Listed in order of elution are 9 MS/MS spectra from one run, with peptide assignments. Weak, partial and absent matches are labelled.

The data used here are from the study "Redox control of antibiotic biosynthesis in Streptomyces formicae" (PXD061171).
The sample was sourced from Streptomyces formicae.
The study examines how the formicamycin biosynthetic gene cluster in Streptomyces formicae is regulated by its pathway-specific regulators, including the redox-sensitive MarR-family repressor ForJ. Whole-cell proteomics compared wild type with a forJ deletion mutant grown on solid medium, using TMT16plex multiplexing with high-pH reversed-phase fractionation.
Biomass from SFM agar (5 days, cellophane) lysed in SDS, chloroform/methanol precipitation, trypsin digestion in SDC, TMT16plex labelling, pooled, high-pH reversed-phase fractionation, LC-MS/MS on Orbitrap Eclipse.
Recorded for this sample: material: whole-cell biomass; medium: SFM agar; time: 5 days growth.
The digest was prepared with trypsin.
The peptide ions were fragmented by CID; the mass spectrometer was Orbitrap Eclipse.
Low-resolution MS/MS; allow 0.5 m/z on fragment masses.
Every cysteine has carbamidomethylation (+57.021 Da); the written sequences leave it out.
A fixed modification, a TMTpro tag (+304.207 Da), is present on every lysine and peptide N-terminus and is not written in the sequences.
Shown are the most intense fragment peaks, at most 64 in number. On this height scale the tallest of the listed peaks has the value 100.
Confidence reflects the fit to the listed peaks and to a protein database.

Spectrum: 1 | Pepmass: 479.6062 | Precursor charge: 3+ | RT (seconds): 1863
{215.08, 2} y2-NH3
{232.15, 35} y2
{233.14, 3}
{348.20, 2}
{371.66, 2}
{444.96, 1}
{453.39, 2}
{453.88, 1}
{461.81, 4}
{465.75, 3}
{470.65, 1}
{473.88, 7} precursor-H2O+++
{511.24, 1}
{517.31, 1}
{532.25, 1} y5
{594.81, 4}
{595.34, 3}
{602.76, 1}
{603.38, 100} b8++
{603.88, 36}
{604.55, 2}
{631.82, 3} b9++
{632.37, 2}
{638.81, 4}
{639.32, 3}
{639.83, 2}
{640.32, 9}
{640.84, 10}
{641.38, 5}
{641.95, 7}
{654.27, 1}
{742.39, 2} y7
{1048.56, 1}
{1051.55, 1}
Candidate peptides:
#1 RPHPLQGDGR (99%)
Mods: only the fixed ones
Elemental formula: C55[13C]7H102N20[15N]2O17
Share of listed intensity explained: 57%
Cleavages seen: 4 of 9
Measured neutral mass: 1435.797 Da
Order not fixed by the main ion series: R1-H3, P4-L5, Q6-D8

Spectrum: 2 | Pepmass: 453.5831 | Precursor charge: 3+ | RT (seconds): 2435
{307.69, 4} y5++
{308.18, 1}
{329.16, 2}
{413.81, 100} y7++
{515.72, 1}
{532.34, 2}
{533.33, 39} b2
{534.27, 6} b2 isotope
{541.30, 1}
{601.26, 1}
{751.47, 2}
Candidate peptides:
#1 LDPDREPGR (90%)
Mods: only the fixed ones
Elemental formula: C51[13C]7H96N16[15N]2O19
Share of listed intensity explained: 94%
Cleavages seen: 2 of 8
Measured neutral mass: 1357.727 Da
Order not fixed by the main ion series: L1-D2, P3-D4, R5-R9

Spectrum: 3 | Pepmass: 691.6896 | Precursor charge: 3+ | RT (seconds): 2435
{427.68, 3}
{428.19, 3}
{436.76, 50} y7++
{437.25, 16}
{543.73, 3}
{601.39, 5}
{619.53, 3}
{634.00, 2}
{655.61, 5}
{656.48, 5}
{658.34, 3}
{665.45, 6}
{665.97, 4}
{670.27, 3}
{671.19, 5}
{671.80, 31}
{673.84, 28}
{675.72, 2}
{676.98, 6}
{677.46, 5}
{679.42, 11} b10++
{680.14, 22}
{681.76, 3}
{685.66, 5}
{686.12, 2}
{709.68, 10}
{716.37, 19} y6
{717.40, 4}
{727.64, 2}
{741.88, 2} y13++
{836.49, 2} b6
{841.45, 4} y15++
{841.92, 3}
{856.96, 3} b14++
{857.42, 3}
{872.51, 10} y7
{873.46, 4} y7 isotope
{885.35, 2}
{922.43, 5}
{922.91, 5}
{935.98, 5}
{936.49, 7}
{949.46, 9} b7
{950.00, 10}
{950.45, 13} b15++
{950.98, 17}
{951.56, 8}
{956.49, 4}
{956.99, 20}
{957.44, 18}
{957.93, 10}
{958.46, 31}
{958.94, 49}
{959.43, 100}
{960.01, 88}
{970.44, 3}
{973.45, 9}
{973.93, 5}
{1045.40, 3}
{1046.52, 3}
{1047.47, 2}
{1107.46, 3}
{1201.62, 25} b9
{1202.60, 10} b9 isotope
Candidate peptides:
#1 SAQGSTLHDRPGSNWR (99%)
Mods: only the fixed ones
Elemental formula: C81[13C]7H138N28[15N]2O28
Share of listed intensity explained: 21%
Cleavages seen: 8 of 15
Measured neutral mass: 2072.047 Da
Order not fixed by the main ion series: A2-Q3, G4-T6, H8-D9, P11-N14

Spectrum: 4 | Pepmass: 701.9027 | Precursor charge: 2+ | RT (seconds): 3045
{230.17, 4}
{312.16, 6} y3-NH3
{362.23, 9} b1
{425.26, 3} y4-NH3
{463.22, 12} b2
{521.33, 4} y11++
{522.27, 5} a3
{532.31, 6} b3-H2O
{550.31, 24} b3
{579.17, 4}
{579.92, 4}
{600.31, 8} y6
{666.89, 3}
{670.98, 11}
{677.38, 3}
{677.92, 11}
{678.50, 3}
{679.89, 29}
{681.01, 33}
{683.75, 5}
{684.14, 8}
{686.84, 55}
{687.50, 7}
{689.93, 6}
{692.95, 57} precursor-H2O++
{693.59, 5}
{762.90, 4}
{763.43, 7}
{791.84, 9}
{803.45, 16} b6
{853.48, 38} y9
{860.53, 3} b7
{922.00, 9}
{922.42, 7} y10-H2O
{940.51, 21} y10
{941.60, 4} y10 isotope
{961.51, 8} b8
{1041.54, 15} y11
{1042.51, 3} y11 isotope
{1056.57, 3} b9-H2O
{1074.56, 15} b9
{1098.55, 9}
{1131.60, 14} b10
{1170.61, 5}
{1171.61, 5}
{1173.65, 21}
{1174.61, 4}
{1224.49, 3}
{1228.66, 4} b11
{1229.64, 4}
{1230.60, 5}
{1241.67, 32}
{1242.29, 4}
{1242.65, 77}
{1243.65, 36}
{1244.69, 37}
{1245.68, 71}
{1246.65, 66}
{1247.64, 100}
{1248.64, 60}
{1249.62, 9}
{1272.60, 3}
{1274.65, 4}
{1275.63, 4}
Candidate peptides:
#1 GTSPGVGTLGPR (99%)
Mods: only the fixed ones
Elemental formula: C54[13C]7H104N16[15N]2O19
Share of listed intensity explained: 27%
Cleavages seen: 9 of 11
Measured neutral mass: 1401.791 Da
Order not fixed by the main ion series: P4-V6

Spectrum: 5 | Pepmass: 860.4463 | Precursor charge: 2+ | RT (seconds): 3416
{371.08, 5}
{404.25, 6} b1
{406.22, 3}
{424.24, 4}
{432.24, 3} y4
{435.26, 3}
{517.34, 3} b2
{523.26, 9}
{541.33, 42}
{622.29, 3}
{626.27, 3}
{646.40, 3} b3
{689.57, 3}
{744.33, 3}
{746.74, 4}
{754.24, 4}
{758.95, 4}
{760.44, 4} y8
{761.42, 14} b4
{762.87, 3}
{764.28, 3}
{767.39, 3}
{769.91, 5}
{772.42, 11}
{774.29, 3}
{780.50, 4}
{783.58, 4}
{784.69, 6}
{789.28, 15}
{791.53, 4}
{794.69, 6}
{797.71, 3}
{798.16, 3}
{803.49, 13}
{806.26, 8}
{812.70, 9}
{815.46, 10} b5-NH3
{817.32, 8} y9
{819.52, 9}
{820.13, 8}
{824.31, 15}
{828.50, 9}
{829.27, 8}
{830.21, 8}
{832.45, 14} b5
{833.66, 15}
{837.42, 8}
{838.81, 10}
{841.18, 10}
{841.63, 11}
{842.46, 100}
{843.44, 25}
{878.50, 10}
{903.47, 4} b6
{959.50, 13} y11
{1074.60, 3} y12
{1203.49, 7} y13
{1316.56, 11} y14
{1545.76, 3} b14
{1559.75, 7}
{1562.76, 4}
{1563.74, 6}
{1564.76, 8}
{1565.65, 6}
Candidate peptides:
#1 VIEDAAGAGAEAGER (90%)
Mods: only the fixed ones
Elemental formula: C65[13C]7H119N19[15N]2O27
Share of listed intensity explained: 18%
Cleavages seen: 9 of 14
Measured neutral mass: 1718.878 Da
Order not fixed by the main ion series: A8-E11, A12-E14

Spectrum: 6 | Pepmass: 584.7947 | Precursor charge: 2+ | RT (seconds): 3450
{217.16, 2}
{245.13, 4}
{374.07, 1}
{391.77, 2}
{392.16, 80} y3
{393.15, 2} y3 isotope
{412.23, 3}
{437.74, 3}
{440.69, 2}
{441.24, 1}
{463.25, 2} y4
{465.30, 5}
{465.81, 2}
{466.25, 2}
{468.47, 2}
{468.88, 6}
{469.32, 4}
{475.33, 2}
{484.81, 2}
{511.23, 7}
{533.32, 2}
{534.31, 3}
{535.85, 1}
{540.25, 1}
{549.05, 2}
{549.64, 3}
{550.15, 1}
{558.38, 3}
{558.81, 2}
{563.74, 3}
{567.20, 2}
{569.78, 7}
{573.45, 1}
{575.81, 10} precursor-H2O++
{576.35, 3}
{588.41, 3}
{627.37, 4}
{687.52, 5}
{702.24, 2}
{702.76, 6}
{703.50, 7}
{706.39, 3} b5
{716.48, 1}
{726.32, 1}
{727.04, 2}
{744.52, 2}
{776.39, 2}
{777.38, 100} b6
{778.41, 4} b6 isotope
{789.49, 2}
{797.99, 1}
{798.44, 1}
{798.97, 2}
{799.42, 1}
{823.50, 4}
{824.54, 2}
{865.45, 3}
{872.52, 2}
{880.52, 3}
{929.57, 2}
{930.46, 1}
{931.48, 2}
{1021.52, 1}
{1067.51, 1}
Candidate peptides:
#1 GAGDTAPFE (80%)
Measured neutral mass: 1167.575 Da

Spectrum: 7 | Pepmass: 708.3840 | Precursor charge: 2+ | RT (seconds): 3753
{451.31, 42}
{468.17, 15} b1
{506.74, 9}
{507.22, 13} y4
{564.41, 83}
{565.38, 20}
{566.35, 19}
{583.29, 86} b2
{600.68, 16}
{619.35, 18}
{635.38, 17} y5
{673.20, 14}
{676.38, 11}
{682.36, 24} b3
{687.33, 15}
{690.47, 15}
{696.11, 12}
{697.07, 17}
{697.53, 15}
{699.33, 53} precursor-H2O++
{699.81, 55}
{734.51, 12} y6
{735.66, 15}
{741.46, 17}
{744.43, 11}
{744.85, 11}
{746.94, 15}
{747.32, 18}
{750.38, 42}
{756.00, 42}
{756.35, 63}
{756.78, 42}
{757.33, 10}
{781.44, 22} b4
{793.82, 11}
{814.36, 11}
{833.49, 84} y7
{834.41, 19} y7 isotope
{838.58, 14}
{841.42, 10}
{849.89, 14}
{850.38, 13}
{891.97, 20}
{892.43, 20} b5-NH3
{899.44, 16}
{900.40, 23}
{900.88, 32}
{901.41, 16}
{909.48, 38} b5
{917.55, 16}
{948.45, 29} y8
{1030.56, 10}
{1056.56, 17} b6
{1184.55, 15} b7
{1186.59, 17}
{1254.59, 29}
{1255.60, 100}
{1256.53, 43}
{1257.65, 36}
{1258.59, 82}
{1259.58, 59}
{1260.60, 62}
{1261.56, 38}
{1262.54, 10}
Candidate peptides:
#1 YDVVQFQGR (99%)
Mods: only the fixed ones
Elemental formula: C58[13C]7H99N15[15N]2O18
Share of listed intensity explained: 26%
Cleavages seen: 7 of 8
Measured neutral mass: 1414.753 Da
Order not fixed by the main ion series: G8-R9

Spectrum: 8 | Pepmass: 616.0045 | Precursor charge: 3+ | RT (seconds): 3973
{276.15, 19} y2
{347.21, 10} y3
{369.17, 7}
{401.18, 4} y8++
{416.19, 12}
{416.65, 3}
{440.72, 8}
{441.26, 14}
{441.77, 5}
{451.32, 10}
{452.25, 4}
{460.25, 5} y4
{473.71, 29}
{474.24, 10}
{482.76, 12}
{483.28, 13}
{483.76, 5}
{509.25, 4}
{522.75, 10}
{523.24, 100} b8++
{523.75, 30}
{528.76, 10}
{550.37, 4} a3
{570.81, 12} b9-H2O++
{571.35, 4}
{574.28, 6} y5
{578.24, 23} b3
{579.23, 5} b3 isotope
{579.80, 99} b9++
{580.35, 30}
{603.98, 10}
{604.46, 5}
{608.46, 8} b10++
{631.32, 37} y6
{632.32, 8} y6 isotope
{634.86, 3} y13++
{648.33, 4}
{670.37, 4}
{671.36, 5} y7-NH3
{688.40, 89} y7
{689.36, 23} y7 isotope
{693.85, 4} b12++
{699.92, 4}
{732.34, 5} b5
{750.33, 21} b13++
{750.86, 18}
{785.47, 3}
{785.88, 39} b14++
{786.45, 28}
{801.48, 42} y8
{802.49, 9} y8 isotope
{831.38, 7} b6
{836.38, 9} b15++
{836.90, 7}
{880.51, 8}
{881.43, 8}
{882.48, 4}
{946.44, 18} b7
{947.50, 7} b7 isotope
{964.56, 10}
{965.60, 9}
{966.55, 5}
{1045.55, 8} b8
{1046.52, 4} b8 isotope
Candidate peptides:
#1 SDAPGVDVIGGNIATR (99%)
Mods: only the fixed ones
Elemental formula: C72[13C]7H133N21[15N]2O27
Share of listed intensity explained: 65%
Cleavages seen: 12 of 15
Measured neutral mass: 1844.992 Da
Order not fixed by the main ion series: S1-A3, P4-G5

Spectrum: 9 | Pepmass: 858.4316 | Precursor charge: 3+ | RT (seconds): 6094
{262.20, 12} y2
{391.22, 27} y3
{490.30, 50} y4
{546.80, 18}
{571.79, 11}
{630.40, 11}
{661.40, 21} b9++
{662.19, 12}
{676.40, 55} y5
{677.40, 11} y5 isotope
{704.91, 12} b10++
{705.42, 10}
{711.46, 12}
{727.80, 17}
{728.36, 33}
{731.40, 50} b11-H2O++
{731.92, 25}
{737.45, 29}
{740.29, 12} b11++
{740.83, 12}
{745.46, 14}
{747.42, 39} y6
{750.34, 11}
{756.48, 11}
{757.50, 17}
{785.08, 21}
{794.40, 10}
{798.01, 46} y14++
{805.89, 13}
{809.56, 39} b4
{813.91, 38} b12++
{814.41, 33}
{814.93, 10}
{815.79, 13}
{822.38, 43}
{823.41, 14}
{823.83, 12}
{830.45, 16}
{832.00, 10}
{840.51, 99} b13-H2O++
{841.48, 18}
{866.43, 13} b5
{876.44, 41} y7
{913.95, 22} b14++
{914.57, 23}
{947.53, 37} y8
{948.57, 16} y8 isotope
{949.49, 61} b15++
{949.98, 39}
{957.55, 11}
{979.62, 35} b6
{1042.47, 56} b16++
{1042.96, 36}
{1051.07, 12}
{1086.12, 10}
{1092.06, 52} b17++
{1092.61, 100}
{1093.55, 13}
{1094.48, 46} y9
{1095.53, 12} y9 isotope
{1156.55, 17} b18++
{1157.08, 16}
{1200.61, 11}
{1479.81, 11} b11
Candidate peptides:
#1 FEEVGLINDSAFAEAWVESR (99%)
Mods: only the fixed ones
Elemental formula: C110[13C]7H174N26[15N]2O37
Share of listed intensity explained: 56%
Cleavages seen: 13 of 19
Measured neutral mass: 2572.273 Da
Order not fixed by the main ion series: F1-V4, I7-D9, S19-R20